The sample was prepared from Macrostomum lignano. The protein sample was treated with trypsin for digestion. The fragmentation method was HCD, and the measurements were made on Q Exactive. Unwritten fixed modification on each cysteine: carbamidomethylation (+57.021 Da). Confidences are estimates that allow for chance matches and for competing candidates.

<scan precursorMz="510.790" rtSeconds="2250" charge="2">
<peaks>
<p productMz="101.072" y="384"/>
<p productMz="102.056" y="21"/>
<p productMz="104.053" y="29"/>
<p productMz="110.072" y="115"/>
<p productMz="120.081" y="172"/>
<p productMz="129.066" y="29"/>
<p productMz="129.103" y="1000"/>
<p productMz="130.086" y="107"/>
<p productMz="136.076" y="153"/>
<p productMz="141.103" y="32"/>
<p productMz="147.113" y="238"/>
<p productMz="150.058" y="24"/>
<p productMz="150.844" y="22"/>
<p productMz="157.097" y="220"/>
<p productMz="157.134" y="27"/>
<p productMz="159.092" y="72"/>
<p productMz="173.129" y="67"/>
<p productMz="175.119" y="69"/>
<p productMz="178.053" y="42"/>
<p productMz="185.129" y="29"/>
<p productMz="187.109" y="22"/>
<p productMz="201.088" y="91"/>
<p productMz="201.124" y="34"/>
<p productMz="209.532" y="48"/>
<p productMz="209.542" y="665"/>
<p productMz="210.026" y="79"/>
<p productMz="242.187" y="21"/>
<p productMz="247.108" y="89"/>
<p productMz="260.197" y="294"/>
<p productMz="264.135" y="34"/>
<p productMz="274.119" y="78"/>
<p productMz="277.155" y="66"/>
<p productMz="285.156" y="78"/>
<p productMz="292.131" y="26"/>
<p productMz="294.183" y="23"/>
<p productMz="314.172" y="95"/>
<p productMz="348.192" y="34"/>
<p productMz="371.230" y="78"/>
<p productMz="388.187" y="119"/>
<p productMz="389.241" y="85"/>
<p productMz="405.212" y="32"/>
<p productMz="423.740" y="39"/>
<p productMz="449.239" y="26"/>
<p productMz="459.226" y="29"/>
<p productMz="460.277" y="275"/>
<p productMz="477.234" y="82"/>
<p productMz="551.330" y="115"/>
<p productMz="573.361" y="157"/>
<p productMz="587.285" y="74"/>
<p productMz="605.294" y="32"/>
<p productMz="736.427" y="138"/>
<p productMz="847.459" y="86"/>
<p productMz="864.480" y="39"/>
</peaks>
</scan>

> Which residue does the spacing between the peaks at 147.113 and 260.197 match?
A difference of 113.084 is observed; it matches leucine or isoleucine (L/I), residue mass 113.084.

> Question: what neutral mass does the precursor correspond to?
The expression (m/z − 1.00728) × 2 evaluates to 1019.565 Da.

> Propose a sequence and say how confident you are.
GVQYLAEIK, 99%

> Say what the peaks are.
[(129.103, "a2"), (101.072, "imm(Q)"), (260.197, "y2"), (460.277, "y4"), (147.113, "y1"), (157.097, "b2"), (573.361, "y5"), (136.076, "imm(Y)"), (736.427, "y6"), (130.086, "y1-NH3"), (314.172, "LAE internal"), (201.088, "AE internal"), (847.459, "y7-NH3"), (389.241, "y3"), (477.234, "YLAE internal"), (371.230, "y3-H2O"), (285.156, "b3"), (277.155, "YL internal"), (423.740, "y7-H2O++"), (864.480, "y7"), (348.192, "YLA internal"), (264.135, "QY-CO internal"), (405.212, "QYL internal"), (185.129, "LA internal"), (157.134, "LA-CO internal"), (292.131, "QY internal"), (242.187, "y2-H2O"), (102.056, "imm(E)")]

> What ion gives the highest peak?
Identity of m/z 129.103: a2 - the first 2 residues (GV), charge 1+, minus CO.